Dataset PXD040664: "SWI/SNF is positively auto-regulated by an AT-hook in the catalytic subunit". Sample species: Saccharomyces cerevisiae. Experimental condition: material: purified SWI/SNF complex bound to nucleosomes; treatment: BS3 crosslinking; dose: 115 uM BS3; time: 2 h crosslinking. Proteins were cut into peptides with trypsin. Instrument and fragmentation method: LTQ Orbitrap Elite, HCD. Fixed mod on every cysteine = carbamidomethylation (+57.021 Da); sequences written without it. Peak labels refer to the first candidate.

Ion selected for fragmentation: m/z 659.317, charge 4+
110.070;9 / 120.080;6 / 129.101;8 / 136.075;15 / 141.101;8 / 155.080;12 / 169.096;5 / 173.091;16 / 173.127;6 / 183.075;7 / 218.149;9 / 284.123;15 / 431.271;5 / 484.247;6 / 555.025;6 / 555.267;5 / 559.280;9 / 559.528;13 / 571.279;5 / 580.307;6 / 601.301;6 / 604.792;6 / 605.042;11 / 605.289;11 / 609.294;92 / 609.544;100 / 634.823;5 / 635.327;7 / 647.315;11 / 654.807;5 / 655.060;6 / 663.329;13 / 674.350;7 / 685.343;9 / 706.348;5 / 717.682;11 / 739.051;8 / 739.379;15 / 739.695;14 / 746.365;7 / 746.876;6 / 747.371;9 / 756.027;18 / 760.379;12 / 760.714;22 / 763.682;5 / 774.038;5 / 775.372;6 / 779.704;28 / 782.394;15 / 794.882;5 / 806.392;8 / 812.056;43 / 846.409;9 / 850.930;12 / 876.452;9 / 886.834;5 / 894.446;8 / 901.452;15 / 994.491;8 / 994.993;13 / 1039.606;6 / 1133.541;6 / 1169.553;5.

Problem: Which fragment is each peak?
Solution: y2 at 218.149 | y4 at 484.247 | y5 at 647.315 | y6 at 775.372 | y7 at 846.409 | y12²⁺ at 746.876 | y13²⁺ at 782.394 | y14²⁺ at 850.930 | y15²⁺ at 901.452 | y15³⁺ at 601.301 | y16²⁺ at 994.491 | y16³⁺ at 663.329 | y18²⁺ at 1133.541 | y18³⁺ at 756.027 | y19³⁺ at 779.704 | y20³⁺ at 812.056 | y20⁴⁺ at 609.294 | y1-H2O at 129.101 | b2-H2O at 183.075 | a2 at 173.091 | precursor-H2O⁴⁺ at 654.807 | precursor-NH3⁴⁺ at 655.060 | internal PAD at 284.123 | immonium H at 110.070 | immonium Y at 136.075 | y20⁴⁺+i at 609.544 | y12²⁺+i at 747.371 | y16²⁺+i at 994.993

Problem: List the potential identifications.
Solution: EAPADYWTHAYRDVLAQYHEAK
Match confidence: near certain
Competing matches: nothing close